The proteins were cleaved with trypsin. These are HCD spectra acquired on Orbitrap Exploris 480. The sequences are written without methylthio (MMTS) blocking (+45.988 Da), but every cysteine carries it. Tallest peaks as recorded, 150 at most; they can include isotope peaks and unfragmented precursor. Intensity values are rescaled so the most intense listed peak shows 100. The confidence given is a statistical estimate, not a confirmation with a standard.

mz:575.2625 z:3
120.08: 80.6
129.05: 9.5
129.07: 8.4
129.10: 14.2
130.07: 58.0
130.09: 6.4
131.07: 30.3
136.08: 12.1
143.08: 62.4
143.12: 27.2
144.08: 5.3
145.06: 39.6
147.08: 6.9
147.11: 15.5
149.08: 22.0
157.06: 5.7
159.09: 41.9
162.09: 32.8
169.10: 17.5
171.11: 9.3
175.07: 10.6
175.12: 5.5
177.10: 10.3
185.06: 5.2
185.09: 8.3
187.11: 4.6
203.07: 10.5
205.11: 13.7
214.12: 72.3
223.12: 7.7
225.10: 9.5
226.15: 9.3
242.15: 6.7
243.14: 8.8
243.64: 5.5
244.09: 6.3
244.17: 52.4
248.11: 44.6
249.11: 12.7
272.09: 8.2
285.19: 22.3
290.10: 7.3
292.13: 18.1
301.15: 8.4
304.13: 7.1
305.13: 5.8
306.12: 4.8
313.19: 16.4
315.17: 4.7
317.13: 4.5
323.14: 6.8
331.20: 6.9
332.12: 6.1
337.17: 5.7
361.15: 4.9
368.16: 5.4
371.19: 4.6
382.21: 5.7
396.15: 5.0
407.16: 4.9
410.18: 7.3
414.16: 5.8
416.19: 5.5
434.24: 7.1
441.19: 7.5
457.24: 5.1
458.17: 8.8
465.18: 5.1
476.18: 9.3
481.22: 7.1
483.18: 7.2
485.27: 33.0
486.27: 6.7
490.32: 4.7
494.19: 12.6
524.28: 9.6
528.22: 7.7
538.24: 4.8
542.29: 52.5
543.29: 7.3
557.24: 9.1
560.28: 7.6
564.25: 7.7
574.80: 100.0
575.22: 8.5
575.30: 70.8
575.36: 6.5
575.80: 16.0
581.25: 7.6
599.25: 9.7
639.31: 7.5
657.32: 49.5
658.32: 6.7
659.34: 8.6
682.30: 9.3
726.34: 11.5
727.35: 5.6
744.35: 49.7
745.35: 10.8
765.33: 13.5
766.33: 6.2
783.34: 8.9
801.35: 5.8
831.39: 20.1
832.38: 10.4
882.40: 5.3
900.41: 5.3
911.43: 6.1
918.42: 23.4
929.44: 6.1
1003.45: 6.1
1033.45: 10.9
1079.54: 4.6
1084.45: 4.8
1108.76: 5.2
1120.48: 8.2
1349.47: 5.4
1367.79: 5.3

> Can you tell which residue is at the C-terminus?
Lysine, i.e. K.

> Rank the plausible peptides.
AAAVSGFSDSSSN(deam)GPGSPK 0.99

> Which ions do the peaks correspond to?
Imm-F = 120.08, y1-H2O = 129.10, y1-NH3 = 130.09, b2 = 143.08, internal-AV-CO = 143.12, b2 M+1 = 144.08, internal-SG = 145.06, internal-SS-CO = 147.08, y1 = 147.11, internal-SS-H2O = 157.06, internal-VS-H2O = 169.10, internal-AV = 171.11, internal-SS = 175.07, internal-SD-H2O = 185.06, internal-SP = 185.09, internal-VS = 187.11, internal-SD = 203.07, b3 = 214.12, y2-H2O = 226.15, internal-AAV = 242.15, y5++ = 243.14, y5++ M+1 = 243.64, y2 = 244.17, internal-SDS-H2O = 272.09, a4 = 285.19, internal-SDS = 290.10, internal-SGF = 292.13, b4 = 313.19, internal-AVSG = 315.17, y3 = 331.20, y4-NH3 = 371.19, b5-H2O = 382.21, internal-GFSD = 407.16, y9++ = 416.19, b6 = 457.24, y5 = 485.27, y5 M+1 = 486.27, y6-H2O = 524.28, y6 = 542.29, y6 M+1 = 543.29, y7-H2O = 639.31, y7 = 657.32, y7 M+1 = 658.32, y8-H2O = 726.34, y8-H2O M+1 = 727.35, y8 = 744.35, y8 M+1 = 745.35, y9 = 831.39, y9 M+1 = 832.38, y10-H2O = 900.41, y10 = 918.42, y11 = 1033.45, y12 = 1120.48